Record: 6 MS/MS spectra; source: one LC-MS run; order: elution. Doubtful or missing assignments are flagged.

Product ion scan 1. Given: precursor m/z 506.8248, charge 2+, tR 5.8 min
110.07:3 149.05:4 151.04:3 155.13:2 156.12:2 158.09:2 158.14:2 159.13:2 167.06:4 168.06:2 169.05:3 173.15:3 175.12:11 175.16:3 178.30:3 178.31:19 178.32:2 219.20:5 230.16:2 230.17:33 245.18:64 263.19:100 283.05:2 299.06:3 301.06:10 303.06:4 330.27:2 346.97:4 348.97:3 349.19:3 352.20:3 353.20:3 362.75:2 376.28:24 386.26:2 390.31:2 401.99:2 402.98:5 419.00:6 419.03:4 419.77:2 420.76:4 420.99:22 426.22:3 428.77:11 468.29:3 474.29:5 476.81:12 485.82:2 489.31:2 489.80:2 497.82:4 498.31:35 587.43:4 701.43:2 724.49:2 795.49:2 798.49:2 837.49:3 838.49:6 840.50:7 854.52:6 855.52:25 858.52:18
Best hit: no peptide assigned

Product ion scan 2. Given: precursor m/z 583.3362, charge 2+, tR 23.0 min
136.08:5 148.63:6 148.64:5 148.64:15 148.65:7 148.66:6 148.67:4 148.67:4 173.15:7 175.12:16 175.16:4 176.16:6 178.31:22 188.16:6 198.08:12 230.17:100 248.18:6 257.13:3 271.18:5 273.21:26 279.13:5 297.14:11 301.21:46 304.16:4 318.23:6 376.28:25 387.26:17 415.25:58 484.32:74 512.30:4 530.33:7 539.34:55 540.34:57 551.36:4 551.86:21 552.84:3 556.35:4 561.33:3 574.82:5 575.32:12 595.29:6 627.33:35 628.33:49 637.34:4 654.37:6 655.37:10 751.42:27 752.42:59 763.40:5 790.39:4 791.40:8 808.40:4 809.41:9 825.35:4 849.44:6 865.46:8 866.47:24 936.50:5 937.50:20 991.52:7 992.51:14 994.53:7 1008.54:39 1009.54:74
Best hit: unidentified

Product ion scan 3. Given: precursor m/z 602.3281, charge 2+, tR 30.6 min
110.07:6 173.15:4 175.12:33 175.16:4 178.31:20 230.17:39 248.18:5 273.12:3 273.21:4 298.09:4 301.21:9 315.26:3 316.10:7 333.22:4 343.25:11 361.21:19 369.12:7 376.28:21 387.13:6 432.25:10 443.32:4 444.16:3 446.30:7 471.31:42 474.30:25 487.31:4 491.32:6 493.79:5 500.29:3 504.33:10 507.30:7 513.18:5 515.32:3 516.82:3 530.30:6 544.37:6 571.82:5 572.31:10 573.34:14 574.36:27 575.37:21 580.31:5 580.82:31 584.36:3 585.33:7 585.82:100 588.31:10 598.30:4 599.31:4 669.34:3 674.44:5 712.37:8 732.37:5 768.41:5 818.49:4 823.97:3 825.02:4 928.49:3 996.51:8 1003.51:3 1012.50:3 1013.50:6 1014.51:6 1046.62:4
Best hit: no peptide assigned

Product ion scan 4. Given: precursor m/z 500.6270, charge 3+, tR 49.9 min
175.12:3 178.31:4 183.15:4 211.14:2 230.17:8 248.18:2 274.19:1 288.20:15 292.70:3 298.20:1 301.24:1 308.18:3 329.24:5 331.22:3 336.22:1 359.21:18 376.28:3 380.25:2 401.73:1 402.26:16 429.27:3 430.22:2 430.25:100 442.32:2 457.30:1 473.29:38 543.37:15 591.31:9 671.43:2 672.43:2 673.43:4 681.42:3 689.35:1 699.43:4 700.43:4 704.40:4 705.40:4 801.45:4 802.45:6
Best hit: none found

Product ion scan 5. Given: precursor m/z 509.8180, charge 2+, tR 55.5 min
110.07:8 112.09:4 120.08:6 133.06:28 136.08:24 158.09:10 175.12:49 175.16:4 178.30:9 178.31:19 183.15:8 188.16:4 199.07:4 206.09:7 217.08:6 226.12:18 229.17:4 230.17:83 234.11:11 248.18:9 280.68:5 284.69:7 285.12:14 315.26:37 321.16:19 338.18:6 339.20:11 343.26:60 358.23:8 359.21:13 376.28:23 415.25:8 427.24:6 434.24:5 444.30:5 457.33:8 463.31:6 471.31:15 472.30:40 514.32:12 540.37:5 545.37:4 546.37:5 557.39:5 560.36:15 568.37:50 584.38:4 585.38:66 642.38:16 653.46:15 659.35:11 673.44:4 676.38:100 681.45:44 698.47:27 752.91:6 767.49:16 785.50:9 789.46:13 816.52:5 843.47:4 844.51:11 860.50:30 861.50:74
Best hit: (tmt)-IGAPLYR (doubtful) or (tmt)-IGAPYLR (doubtful)
The peaks leave doubt about the order of one residue pair.
Annotation, assuming the first:
  112.09 immonium R-NH3
  136.08 immonium Y
  158.09 y1-NH3
  175.12 y1
  226.12 internal GAP
  230.17 tag ion
  315.26 a1
  321.16 y2-NH3
  338.18 y2
  339.20 internal GAPL
  343.26 b1
  434.24 y3-NH3
  471.31 b3
  540.37 a4
  568.37 b4
  653.46 a5
  659.35 y6-NH3
  676.38 y6
  681.45 b5
  816.52 a6
  844.51 b6
Probably mixed in: (tmt)-NAVQPILPSK(tmt) (3+), giving y1 376.28, b2 415.25, y2 463.31, b3 514.32, y3 560.36, b4 642.38, y4 673.44

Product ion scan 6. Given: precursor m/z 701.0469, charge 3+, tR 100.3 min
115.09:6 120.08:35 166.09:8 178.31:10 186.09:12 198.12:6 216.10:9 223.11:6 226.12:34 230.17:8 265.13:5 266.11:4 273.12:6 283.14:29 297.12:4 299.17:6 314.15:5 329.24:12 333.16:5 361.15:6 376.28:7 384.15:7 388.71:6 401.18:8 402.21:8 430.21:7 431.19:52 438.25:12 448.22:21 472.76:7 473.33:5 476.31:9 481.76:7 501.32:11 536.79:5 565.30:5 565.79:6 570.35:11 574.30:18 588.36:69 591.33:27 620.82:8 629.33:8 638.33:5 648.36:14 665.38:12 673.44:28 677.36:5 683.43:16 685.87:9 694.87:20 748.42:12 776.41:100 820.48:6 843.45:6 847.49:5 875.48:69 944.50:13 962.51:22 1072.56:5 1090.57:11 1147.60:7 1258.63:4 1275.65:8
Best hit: no confident match

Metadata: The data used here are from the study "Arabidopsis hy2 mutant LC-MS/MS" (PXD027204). The sample under study is from Arabidopsis thaliana. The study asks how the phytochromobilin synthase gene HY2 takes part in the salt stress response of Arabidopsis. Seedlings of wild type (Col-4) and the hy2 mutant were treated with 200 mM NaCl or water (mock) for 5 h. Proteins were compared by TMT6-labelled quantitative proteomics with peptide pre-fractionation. Sample conditions: strain: Col-4; material: seedlings; genotype: wild type; medium: half-strength Murashige and Skoog, 1% sucrose, agar; fraction: 5. Peptides were generated by digestion with trypsin. Spectra were recorded on Orbitrap Fusion Lumos using HCD fragmentation.